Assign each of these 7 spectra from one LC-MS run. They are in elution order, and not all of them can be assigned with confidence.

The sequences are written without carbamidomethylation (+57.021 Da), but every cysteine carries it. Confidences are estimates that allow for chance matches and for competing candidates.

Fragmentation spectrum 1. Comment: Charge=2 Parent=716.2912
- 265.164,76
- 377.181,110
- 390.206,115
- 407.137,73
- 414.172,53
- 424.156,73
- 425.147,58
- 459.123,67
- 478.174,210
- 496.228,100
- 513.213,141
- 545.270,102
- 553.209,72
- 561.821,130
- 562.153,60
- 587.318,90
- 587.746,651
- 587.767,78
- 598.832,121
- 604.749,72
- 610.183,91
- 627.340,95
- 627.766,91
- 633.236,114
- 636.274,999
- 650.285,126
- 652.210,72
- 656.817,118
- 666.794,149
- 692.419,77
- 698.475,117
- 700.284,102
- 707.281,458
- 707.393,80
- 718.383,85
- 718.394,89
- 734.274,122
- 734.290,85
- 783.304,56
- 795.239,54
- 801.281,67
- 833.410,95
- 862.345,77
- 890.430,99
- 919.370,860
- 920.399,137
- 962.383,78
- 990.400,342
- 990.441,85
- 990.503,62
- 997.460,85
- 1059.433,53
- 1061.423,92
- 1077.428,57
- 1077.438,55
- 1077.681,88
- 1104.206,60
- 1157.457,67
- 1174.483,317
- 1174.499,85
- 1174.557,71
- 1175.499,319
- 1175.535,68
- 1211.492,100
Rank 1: CPPSAGQTY(ph)SQR
Confidence in the match: high
Runners-up: none found
Calculated monoisotopic mass: 1430.5650 Da | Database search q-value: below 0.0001 | Protein match: Sacsin (SACS, Q9NZJ4) | Location: 4420-4431 | Species: Homo sapiens | Precursor neutral mass: 1430.568 Da
Peak annotations:
- 265.164,76 <?>
- 377.181,110 <?>
- 390.206,115 <y3>
- 407.137,73 <?>
- 414.172,53 <?>
- 424.156,73 <?>
- 425.147,58 <?>
- 459.123,67 <Y(ph)SQ internal>
- 478.174,210 <?>
- 496.228,100 <?>
- 513.213,141 <b5>
- 545.270,102 <?>
- 553.209,72 <?>
- 561.821,130 <?>
- 562.153,60 <?>
- 587.318,90 <?>
- 587.746,651 <y10(2+)>
- 587.767,78 <?>
- 598.832,121 <?>
- 604.749,72 <?>
- 610.183,91 <?>
- 627.340,95 <?>
- 627.766,91 <y11-17(2+)>
- 633.236,114 <y4>
- 636.274,999 <y11(2+)>
- 650.285,126 <?>
- 652.210,72 <?>
- 656.817,118 <?>
- 666.794,149 <?>
- 692.419,77 <?>
- 698.475,117 <?>
- 700.284,102 <?>
- 707.281,458 <precursor-18(2+)>
- 707.393,80 <?>
- 718.383,85 <?>
- 718.394,89 <?>
- 734.274,122 <?>
- 734.290,85 <y5>
- 783.304,56 <?>
- 795.239,54 <?>
- 801.281,67 <?>
- 833.410,95 <?>
- 862.345,77 <y6>
- 890.430,99 <?>
- 919.370,860 <y7>
- 920.399,137 <?>
- 962.383,78 <?>
- 990.400,342 <y8>
- 990.441,85 <?>
- 990.503,62 <?>
- 997.460,85 <?>
- 1059.433,53 <y9-18>
- 1061.423,92 <?>
- 1077.428,57 <?>
- 1077.438,55 <y9>
- 1077.681,88 <?>
- 1104.206,60 <?>
- 1157.457,67 <y10-17>
- 1174.483,317 <y10>
- 1174.499,85 <?>
- 1174.557,71 <?>
- 1175.499,319 <?>
- 1175.535,68 <?>
- 1211.492,100 <?>

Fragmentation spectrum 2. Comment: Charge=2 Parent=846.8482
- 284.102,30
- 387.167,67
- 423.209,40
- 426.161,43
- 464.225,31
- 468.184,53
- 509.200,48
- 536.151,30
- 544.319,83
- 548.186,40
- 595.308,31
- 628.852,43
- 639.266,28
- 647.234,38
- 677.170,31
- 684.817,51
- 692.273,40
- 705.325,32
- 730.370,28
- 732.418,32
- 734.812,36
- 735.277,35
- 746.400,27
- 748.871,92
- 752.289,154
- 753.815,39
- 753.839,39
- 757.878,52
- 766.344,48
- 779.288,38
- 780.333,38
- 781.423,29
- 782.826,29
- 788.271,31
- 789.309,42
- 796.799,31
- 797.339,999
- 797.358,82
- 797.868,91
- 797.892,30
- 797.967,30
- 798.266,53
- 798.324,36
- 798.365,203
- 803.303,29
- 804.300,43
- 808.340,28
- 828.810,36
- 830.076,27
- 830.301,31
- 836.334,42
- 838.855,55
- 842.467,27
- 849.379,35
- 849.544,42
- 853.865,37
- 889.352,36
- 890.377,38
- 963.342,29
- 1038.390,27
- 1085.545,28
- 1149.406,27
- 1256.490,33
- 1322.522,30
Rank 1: KLT(ph)S(ph)DEEGEPSGKR
Confidence in the match: low
Runners-up: EDGKEDEGGNEEEAGK, very low
The evidence is split between these peptides.
Precursor neutral mass: 1691.682 Da
Peak annotations for the first candidate:
- 284.102,30 <?>
- 387.167,67 <?>
- 423.209,40 <b3>
- 426.161,43 <?>
- 464.225,31 <?>
- 468.184,53 <?>
- 509.200,48 <?>
- 536.151,30 <?>
- 544.319,83 <y5>
- 548.186,40 <?>
- 595.308,31 <?>
- 628.852,43 <?>
- 639.266,28 <?>
- 647.234,38 <?>
- 677.170,31 <?>
- 684.817,51 <?>
- 692.273,40 <?>
- 705.325,32 <?>
- 730.370,28 <y7>
- 732.418,32 <?>
- 734.812,36 <?>
- 735.277,35 <?>
- 746.400,27 <?>
- 748.871,92 <?>
- 752.289,154 <?>
- 753.815,39 <?>
- 753.839,39 <?>
- 757.878,52 <?>
- 766.344,48 <?>
- 779.288,38 <?>
- 780.333,38 <?>
- 781.423,29 <?>
- 782.826,29 <?>
- 788.271,31 <?>
- 789.309,42 <?>
- 796.799,31 <?>
- 797.339,999 <?>
- 797.358,82 <?>
- 797.868,91 <precursor-98(2+)>
- 797.892,30 <?>
- 797.967,30 <?>
- 798.266,53 <?>
- 798.324,36 <?>
- 798.365,203 <?>
- 803.303,29 <?>
- 804.300,43 <?>
- 808.340,28 <?>
- 828.810,36 <?>
- 830.076,27 <?>
- 830.301,31 <?>
- 836.334,42 <?>
- 838.855,55 <?>
- 842.467,27 <?>
- 849.379,35 <?>
- 849.544,42 <?>
- 853.865,37 <?>
- 889.352,36 <?>
- 890.377,38 <?>
- 963.342,29 <?>
- 1038.390,27 <?>
- 1085.545,28 <?>
- 1149.406,27 <?>
- 1256.490,33 <?>
- 1322.522,30 <?>

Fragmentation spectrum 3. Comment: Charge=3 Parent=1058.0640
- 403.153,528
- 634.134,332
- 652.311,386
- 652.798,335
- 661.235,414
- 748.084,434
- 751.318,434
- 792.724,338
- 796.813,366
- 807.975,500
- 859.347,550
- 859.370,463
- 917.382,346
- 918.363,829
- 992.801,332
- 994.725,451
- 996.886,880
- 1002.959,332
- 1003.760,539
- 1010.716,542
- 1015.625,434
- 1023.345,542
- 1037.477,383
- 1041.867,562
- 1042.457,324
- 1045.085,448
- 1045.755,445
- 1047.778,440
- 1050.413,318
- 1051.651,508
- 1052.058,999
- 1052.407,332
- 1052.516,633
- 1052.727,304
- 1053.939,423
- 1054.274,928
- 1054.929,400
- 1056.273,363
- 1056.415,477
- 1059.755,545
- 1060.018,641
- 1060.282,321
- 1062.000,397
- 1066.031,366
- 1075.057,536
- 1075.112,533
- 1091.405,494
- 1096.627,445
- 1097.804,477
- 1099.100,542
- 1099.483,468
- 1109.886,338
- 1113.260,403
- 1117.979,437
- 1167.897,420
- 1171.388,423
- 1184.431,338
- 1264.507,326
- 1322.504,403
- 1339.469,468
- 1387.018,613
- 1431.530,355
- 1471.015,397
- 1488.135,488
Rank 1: SGGNSYGSGGASY(ph)NPGSHGGY(ph)GGGSGGGSSYQGK
Confidence in the match: very low
Runners-up: SGGNSYGSGGASY(ph)NPGSHGGYGGGSGGGSSY(ph)QGK, very low; SGGNSY(ph)GSGGASYNPGSHGGY(ph)GGGSGGGSSYQGK, very low; SGGNSY(ph)GSGGASYNPGSHGGYGGGSGGGSSY(ph)QGK, very low
Localization is not certain.
Precursor neutral mass: 3171.170 Da
Peak annotations for the first candidate:
- 403.153,528 <b5>
- 634.134,332 <?>
- 652.311,386 <?>
- 652.798,335 <?>
- 661.235,414 <?>
- 748.084,434 <?>
- 751.318,434 <?>
- 792.724,338 <?>
- 796.813,366 <y17(2+)>
- 807.975,500 <?>
- 859.347,550 <?>
- 859.370,463 <?>
- 917.382,346 <?>
- 918.363,829 <?>
- 992.801,332 <?>
- 994.725,451 <?>
- 996.886,880 <?>
- 1002.959,332 <?>
- 1003.760,539 <?>
- 1010.716,542 <?>
- 1015.625,434 <?>
- 1023.345,542 <?>
- 1037.477,383 <?>
- 1041.867,562 <?>
- 1042.457,324 <?>
- 1045.085,448 <?>
- 1045.755,445 <?>
- 1047.778,440 <?>
- 1050.413,318 <?>
- 1051.651,508 <?>
- 1052.058,999 <precursor-18(3+)>
- 1052.407,332 <precursor-17(3+)>
- 1052.516,633 <?>
- 1052.727,304 <?>
- 1053.939,423 <?>
- 1054.274,928 <?>
- 1054.929,400 <?>
- 1056.273,363 <?>
- 1056.415,477 <?>
- 1059.755,545 <?>
- 1060.018,641 <?>
- 1060.282,321 <?>
- 1062.000,397 <?>
- 1066.031,366 <?>
- 1075.057,536 <?>
- 1075.112,533 <?>
- 1091.405,494 <?>
- 1096.627,445 <?>
- 1097.804,477 <?>
- 1099.100,542 <?>
- 1099.483,468 <?>
- 1109.886,338 <?>
- 1113.260,403 <?>
- 1117.979,437 <?>
- 1167.897,420 <?>
- 1171.388,423 <?>
- 1184.431,338 <?>
- 1264.507,326 <?>
- 1322.504,403 <?>
- 1339.469,468 <b14>
- 1387.018,613 <?>
- 1431.530,355 <?>
- 1471.015,397 <?>
- 1488.135,488 <?>

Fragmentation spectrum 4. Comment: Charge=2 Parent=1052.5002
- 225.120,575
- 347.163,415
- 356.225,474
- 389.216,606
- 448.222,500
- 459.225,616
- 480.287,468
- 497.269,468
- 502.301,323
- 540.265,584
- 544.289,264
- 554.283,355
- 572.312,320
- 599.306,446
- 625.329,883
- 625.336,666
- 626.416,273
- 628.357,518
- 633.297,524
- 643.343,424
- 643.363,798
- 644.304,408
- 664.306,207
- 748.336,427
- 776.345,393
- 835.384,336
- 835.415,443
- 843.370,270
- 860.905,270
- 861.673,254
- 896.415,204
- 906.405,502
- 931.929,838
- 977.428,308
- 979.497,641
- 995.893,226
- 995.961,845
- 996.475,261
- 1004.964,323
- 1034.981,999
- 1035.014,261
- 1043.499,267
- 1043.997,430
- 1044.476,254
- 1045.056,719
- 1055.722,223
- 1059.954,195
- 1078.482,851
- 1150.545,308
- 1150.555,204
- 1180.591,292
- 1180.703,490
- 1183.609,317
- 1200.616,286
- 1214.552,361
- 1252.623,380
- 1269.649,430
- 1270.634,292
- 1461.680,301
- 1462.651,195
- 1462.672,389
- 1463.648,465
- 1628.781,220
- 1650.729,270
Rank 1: IQAAASTPTNATAASDANTGDR
Confidence in the match: high
Runners-up: none found
Calculated monoisotopic mass: 2102.9829 Da | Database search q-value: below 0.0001 | Protein match: Glycogen synthase kinase-3 beta (GSK3B, P49841) | Location: 384-405 | Species: Homo sapiens | Precursor neutral mass: 2102.986 Da
Peak annotations:
- 225.120,575 <b2-17>
- 347.163,415 <y3>
- 356.225,474 <?>
- 389.216,606 <?>
- 448.222,500 <y4>
- 459.225,616 <?>
- 480.287,468 <?>
- 497.269,468 <?>
- 502.301,323 <?>
- 540.265,584 <?>
- 544.289,264 <?>
- 554.283,355 <?>
- 572.312,320 <?>
- 599.306,446 <?>
- 625.329,883 <b7-18>
- 625.336,666 <?>
- 626.416,273 <?>
- 628.357,518 <?>
- 633.297,524 <y6>
- 643.343,424 <b7>
- 643.363,798 <?>
- 644.304,408 <?>
- 664.306,207 <?>
- 748.336,427 <y7>
- 776.345,393 <?>
- 835.384,336 <?>
- 835.415,443 <?>
- 843.370,270 <?>
- 860.905,270 <y18(2+)>
- 861.673,254 <?>
- 896.415,204 <y19(2+)>
- 906.405,502 <y9>
- 931.929,838 <y20(2+)>
- 977.428,308 <y10>
- 979.497,641 <?>
- 995.893,226 <?>
- 995.961,845 <y21(2+)>
- 996.475,261 <?>
- 1004.964,323 <?>
- 1034.981,999 <?>
- 1035.014,261 <?>
- 1043.499,267 <precursor-18(2+)>
- 1043.997,430 <precursor-17(2+)>
- 1044.476,254 <?>
- 1045.056,719 <?>
- 1055.722,223 <?>
- 1059.954,195 <?>
- 1078.482,851 <y11>
- 1150.545,308 <?>
- 1150.555,204 <?>
- 1180.591,292 <b13-18>
- 1180.703,490 <?>
- 1183.609,317 <?>
- 1200.616,286 <?>
- 1214.552,361 <?>
- 1252.623,380 <b14-17>
- 1269.649,430 <b14>
- 1270.634,292 <?>
- 1461.680,301 <y15>
- 1462.651,195 <?>
- 1462.672,389 <y15 M+1>
- 1463.648,465 <?>
- 1628.781,220 <?>
- 1650.729,270 <?>

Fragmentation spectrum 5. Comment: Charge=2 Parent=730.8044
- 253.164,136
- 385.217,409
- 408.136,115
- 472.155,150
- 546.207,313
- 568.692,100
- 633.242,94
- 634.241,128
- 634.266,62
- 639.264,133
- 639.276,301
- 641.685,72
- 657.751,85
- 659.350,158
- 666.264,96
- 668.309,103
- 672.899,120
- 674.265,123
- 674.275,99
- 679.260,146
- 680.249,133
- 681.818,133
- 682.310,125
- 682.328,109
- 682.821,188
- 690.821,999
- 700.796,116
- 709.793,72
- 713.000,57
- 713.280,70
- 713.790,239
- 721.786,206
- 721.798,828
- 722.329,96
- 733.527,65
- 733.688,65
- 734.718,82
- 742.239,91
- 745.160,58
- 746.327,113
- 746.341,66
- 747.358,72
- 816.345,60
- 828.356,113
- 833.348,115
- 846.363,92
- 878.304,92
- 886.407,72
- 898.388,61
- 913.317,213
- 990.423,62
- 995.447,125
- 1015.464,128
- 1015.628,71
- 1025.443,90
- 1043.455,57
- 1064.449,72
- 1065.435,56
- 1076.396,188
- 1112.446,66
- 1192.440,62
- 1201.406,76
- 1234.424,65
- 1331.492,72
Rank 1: IRDY(ph)SLSGAY(ph)R
Confidence in the match: fairly high
Runners-up: IRDYS(ph)LSGAY(ph)R, very low
Localization is not certain.
Calculated monoisotopic mass: 1459.5898 Da | Protein match: Pseudouridylate synthase 7 homolog (PUS7, Q96PZ0) | Location: 565-575 | Species: Homo sapiens | Precursor neutral mass: 1459.594 Da
Peak annotations for the first candidate:
- 253.164,136 <b2-17>
- 385.217,409 <b3>
- 408.136,115 <?>
- 472.155,150 <y3-17>
- 546.207,313 <y4>
- 568.692,100 <?>
- 633.242,94 <y5>
- 634.241,128 <?>
- 634.266,62 <?>
- 639.264,133 <?>
- 639.276,301 <?>
- 641.685,72 <?>
- 657.751,85 <?>
- 659.350,158 <?>
- 666.264,96 <?>
- 668.309,103 <?>
- 672.899,120 <?>
- 674.265,123 <y10(2+)>
- 674.275,99 <?>
- 679.260,146 <?>
- 680.249,133 <?>
- 681.818,133 <precursor-98(2+)>
- 682.310,125 <?>
- 682.328,109 <?>
- 682.821,188 <?>
- 690.821,999 <?>
- 700.796,116 <?>
- 709.793,72 <?>
- 713.000,57 <?>
- 713.280,70 <?>
- 713.790,239 <?>
- 721.786,206 <?>
- 721.798,828 <precursor-18(2+)>
- 722.329,96 <?>
- 733.527,65 <?>
- 733.688,65 <?>
- 734.718,82 <?>
- 742.239,91 <?>
- 745.160,58 <?>
- 746.327,113 <y6>
- 746.341,66 <?>
- 747.358,72 <?>
- 816.345,60 <?>
- 828.356,113 <b6>
- 833.348,115 <y7>
- 846.363,92 <?>
- 878.304,92 <?>
- 886.407,72 <?>
- 898.388,61 <b7-17>
- 913.317,213 <?>
- 990.423,62 <?>
- 995.447,125 <?>
- 1015.464,128 <a9>
- 1015.628,71 <?>
- 1025.443,90 <b9-18>
- 1043.455,57 <b9>
- 1064.449,72 <?>
- 1065.435,56 <?>
- 1076.396,188 <y8>
- 1112.446,66 <?>
- 1192.440,62 <?>
- 1201.406,76 <?>
- 1234.424,65 <?>
- 1331.492,72 <?>

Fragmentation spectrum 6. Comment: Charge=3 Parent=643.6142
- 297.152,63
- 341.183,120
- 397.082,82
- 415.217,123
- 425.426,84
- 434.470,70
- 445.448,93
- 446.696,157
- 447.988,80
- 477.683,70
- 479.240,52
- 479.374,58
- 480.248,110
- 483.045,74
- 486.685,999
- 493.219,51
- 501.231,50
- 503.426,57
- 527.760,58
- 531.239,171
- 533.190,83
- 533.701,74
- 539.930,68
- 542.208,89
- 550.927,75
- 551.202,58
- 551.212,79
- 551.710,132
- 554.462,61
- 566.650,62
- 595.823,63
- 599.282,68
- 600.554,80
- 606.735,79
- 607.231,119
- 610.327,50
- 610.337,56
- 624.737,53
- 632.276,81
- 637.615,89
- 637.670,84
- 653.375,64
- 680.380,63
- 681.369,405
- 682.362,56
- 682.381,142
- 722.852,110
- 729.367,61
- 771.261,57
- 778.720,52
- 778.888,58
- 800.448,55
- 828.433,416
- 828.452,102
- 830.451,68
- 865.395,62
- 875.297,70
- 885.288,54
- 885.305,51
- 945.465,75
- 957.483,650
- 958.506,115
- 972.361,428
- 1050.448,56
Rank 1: DIRPGAAFEPTY(ph)IY(ph)R
Confidence in the match: fairly high
Runners-up: none found
Calculated monoisotopic mass: 1927.8271 Da | Protein match: Ubiquitin carboxyl-terminal hydrolase 10 (USP10, Q14694) | Location: 492-506 | Species: Homo sapiens | Precursor neutral mass: 1927.821 Da
Peak annotations:
- 297.152,63 <b6-17(2+)>
- 341.183,120 <b7(2+)>
- 397.082,82 <?>
- 415.217,123 <?>
- 425.426,84 <?>
- 434.470,70 <?>
- 445.448,93 <?>
- 446.696,157 <?>
- 447.988,80 <?>
- 477.683,70 <y6-18(2+)>
- 479.240,52 <b9(2+)>
- 479.374,58 <?>
- 480.248,110 <?>
- 483.045,74 <?>
- 486.685,999 <y6(2+)>
- 493.219,51 <?>
- 501.231,50 <?>
- 503.426,57 <?>
- 527.760,58 <b10(2+)>
- 531.239,171 <y3>
- 533.190,83 <?>
- 533.701,74 <?>
- 539.930,68 <?>
- 542.208,89 <y7-18(2+)>
- 550.927,75 <?>
- 551.202,58 <y7(2+)>
- 551.212,79 <?>
- 551.710,132 <?>
- 554.462,61 <?>
- 566.650,62 <?>
- 595.823,63 <?>
- 599.282,68 <?>
- 600.554,80 <?>
- 606.735,79 <?>
- 607.231,119 <?>
- 610.327,50 <b6>
- 610.337,56 <?>
- 624.737,53 <y8(2+)>
- 632.276,81 <?>
- 637.615,89 <precursor-18(3+)>
- 637.670,84 <?>
- 653.375,64 <?>
- 680.380,63 <?>
- 681.369,405 <b7>
- 682.362,56 <?>
- 682.381,142 <?>
- 722.852,110 <?>
- 729.367,61 <?>
- 771.261,57 <?>
- 778.720,52 <?>
- 778.888,58 <?>
- 800.448,55 <?>
- 828.433,416 <b8>
- 828.452,102 <?>
- 830.451,68 <?>
- 865.395,62 <?>
- 875.297,70 <y5>
- 885.288,54 <?>
- 885.305,51 <?>
- 945.465,75 <?>
- 957.483,650 <b9>
- 958.506,115 <?>
- 972.361,428 <y6>
- 1050.448,56 <?>

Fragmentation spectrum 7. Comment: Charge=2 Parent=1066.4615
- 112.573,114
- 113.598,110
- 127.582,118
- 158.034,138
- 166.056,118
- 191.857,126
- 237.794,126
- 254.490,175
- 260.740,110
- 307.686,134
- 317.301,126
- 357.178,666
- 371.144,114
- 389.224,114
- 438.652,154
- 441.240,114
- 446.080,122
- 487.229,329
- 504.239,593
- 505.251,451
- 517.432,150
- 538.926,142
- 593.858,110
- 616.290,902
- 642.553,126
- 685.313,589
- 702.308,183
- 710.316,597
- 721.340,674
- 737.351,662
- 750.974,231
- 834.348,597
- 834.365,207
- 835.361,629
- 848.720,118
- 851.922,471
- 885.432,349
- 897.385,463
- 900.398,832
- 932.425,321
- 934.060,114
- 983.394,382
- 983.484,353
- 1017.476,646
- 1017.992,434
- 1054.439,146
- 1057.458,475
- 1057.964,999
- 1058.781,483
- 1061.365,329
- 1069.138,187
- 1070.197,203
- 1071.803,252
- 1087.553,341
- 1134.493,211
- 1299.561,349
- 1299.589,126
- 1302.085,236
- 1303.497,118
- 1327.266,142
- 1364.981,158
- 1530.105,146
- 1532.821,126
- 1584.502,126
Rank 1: EGFGLSENPFASLS(ph)PDEQK
Confidence in the match: fairly high
Runners-up: none found
Calculated monoisotopic mass: 2130.9147 Da | Protein match: Nucleoporin NUP42 (NUP42, O15504) | Location: 93-111 | Species: Homo sapiens | Precursor neutral mass: 2130.908 Da
Peak annotations:
- 112.573,114 <?>
- 113.598,110 <?>
- 127.582,118 <?>
- 158.034,138 <?>
- 166.056,118 <?>
- 191.857,126 <?>
- 237.794,126 <?>
- 254.490,175 <?>
- 260.740,110 <?>
- 307.686,134 <?>
- 317.301,126 <?>
- 357.178,666 <?>
- 371.144,114 <?>
- 389.224,114 <?>
- 438.652,154 <?>
- 441.240,114 <?>
- 446.080,122 <?>
- 487.229,329 <?>
- 504.239,593 <b5>
- 505.251,451 <?>
- 517.432,150 <?>
- 538.926,142 <?>
- 593.858,110 <?>
- 616.290,902 <y5>
- 642.553,126 <?>
- 685.313,589 <y6-98>
- 702.308,183 <b7-18>
- 710.316,597 <?>
- 721.340,674 <?>
- 737.351,662 <?>
- 750.974,231 <?>
- 834.348,597 <?>
- 834.365,207 <b8>
- 835.361,629 <?>
- 848.720,118 <?>
- 851.922,471 <?>
- 885.432,349 <y8-98>
- 897.385,463 <?>
- 900.398,832 <?>
- 932.425,321 <?>
- 934.060,114 <?>
- 983.394,382 <y8>
- 983.484,353 <?>
- 1017.476,646 <precursor-98(2+)>
- 1017.992,434 <?>
- 1054.439,146 <y9>
- 1057.458,475 <precursor-18(2+)>
- 1057.964,999 <precursor-17(2+)>
- 1058.781,483 <?>
- 1061.365,329 <?>
- 1069.138,187 <?>
- 1070.197,203 <?>
- 1071.803,252 <?>
- 1087.553,341 <?>
- 1134.493,211 <?>
- 1299.561,349 <?>
- 1299.589,126 <?>
- 1302.085,236 <?>
- 1303.497,118 <?>
- 1327.266,142 <?>
- 1364.981,158 <?>
- 1530.105,146 <?>
- 1532.821,126 <?>
- 1584.502,126 <?>

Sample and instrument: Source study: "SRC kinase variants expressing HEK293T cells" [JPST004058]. The sample was obtained from Homo sapiens. Recorded for this sample: strain: HEK293T; material: cell lysate; extract: TiO2 phosphopeptide enrichment. Digested with trypsin.